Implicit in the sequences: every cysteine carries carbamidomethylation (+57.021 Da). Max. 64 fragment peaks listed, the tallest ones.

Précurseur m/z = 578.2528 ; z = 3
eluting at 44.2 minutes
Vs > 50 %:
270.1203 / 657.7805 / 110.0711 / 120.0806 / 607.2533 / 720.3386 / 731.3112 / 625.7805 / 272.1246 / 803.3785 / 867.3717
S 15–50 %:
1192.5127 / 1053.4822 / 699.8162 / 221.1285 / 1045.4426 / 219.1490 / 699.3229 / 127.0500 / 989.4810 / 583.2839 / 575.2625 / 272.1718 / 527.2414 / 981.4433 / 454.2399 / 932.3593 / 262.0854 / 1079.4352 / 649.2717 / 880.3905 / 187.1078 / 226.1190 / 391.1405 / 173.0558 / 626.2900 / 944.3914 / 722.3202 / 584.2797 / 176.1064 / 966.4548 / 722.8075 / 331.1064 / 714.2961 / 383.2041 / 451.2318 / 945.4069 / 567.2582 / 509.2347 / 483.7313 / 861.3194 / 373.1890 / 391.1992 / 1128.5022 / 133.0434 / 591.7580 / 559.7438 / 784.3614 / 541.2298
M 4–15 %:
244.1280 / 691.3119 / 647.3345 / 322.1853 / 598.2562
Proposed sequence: GDVFTCSVM(ox)HEALHN
Assignment confidence: 0.99
Alternative assignments: none
Modified residues: oxidation on M9 | Molecular formula: C72H109N21O25S2 | Monoisotopic mass: 1731.7345 Da | Precursor error: +1.2 ppm | Cleavages seen: 12 of 14 | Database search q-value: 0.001 | Neutral mass: 1731.737 Da | Peptide ends: one end was not made by the enzyme
Labelled peaks: 110.0711: Imm-H; 120.0806: Imm-F; 127.0500: y2-17(2+); 133.0434: Imm-C(cam); 173.0558: b2; 187.1078: internal SV; 244.1280: a3; 262.0854: internal TC; 270.1203: y2; 272.1246: b3; 322.1853: internal ALH; 383.2041: y3; 451.2318: internal HEAL; 454.2399: y4; 483.7313: y8(2+); 527.2414: y9(2+); 575.2625: y10-64(2+); 583.2839: y5; 598.2562: y10-18(2+); 607.2533: y10(2+); 625.7805: y11-64(2+); 649.2717: y11-17(2+); 657.7805: y11(2+); 720.3386: y6; 722.3202: y12-18(2+); 722.8075: y12-17(2+); 731.3112: y12(2+); 803.3785: y7-64; 867.3717: y7; 966.4548: y8; 989.4810: y9-64; 1053.4822: y9

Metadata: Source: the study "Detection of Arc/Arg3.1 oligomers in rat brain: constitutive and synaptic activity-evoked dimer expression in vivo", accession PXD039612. Organism: Rattus norvegicus. DSG-crosslinked tissue lysates immunoprecipitated (anti-Arc antibody or nanobody), SDS-PAGE, Coomassie-stained bands excised, in-gel trypsin digest; nanoLC C18 with Exploris 480, FAIMS (CV -45/-65 V), DDA. The protease used was trypsin. Acquisition details: instrument Orbitrap Exploris 480, fragmentation HCD.